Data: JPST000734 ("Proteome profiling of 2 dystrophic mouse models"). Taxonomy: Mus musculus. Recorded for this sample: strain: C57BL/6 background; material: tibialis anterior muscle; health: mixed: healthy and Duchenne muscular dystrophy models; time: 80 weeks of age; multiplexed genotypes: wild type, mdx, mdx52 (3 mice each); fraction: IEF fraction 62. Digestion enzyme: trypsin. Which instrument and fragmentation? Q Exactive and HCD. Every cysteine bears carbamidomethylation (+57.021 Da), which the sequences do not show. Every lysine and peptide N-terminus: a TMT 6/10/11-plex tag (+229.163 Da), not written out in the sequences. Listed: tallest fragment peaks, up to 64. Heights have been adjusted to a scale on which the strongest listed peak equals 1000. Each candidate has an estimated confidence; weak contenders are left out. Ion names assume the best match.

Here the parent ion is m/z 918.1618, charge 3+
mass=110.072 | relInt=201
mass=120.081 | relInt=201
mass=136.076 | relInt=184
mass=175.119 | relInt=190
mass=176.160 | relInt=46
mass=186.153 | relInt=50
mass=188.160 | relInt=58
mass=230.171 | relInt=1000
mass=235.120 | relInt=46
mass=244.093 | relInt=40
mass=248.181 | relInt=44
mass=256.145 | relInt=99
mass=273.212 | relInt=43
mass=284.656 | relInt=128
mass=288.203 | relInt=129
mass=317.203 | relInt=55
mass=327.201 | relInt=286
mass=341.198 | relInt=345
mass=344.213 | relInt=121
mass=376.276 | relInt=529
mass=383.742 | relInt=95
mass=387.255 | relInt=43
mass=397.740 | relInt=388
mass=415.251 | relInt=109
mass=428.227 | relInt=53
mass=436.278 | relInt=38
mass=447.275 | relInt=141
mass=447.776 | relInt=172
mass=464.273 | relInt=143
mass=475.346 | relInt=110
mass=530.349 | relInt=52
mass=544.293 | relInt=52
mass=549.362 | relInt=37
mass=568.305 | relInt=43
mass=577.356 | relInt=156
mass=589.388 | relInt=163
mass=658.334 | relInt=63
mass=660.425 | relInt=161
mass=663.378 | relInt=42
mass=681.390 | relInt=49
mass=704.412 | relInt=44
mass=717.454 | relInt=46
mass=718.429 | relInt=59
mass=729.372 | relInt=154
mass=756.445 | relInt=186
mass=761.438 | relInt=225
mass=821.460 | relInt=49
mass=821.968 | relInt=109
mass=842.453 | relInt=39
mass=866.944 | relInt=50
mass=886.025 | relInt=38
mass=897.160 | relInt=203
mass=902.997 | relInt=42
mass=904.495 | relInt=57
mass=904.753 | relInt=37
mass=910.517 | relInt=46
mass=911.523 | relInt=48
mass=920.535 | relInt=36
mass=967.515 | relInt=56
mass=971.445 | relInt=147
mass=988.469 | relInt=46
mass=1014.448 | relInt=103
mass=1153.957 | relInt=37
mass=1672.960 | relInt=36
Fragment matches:
* 110.072 = imm H
* 136.076 = imm Y
* 230.171 = tag ion
* 256.145 = b(3)²⁺
* 284.656 = b(4)²⁺
* 341.198 = b(5)²⁺
* 376.276 = y(1)
* 397.740 = b(6)²⁺
* 447.275 = b(7)²⁺
* 475.346 = y(2)
* 568.305 = b(4)
* 589.388 = y(3)
* 660.425 = y(4)
* 663.378 = b(5)-H2O
* 681.390 = b(5)
* 910.517 = y(6)
* 911.523 = y(6) isotope
Best hit: GAH(ox)GIIVVYDVTDQESYANVK
Assignment confidence: medium, 70%
Precursor neutral mass: 2751.464 Da